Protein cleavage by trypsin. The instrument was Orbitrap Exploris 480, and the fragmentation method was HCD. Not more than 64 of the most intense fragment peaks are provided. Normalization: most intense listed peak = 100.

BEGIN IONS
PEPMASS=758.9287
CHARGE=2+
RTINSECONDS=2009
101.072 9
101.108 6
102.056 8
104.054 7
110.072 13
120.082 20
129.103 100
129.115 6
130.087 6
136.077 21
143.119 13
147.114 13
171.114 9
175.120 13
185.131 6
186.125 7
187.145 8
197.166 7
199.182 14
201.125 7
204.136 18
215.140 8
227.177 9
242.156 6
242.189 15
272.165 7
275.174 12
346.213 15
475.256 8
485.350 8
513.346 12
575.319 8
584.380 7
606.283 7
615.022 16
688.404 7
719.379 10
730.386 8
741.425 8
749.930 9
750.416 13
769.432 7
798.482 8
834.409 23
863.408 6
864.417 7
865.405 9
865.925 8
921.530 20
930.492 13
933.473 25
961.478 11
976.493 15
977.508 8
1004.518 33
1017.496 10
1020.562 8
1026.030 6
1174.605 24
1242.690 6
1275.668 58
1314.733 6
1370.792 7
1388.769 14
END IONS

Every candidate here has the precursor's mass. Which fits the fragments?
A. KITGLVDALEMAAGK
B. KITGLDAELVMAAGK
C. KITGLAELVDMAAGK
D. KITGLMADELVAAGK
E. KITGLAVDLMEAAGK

Best fit: E
Count the b and y ions that match: 14 for A, 11 for B, 13 for C, 11 for D and 16 for E.

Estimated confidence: 0.99
Peaks accounted for: 101.108 (a1); 102.056 (E immonium); 104.054 (M immonium); 129.103 (y1-H2O); 130.087 (y1-NH3); 143.119 (int(GL-CO)); 147.114 (y1); 171.114 (int(GL)); 185.131 (int(LA)); 186.125 (y2-H2O); 187.145 (int(IT-CO)); 204.136 (y2); 215.140 (int(IT)); 242.189 (b2); 272.165 (int(ITG)); 275.174 (y3); 346.213 (y4); 475.256 (y5); 485.350 (a5); 513.346 (b5); 584.380 (b6); 719.379 (y7); 749.930 (precursor-H2O 2+); 750.416 (precursor-NH3 2+); 798.482 (b8); 834.409 (y8); 933.473 (y9); 1004.518 (y10); 1242.690 (b12); 1275.668 (y13); 1388.769 (y14)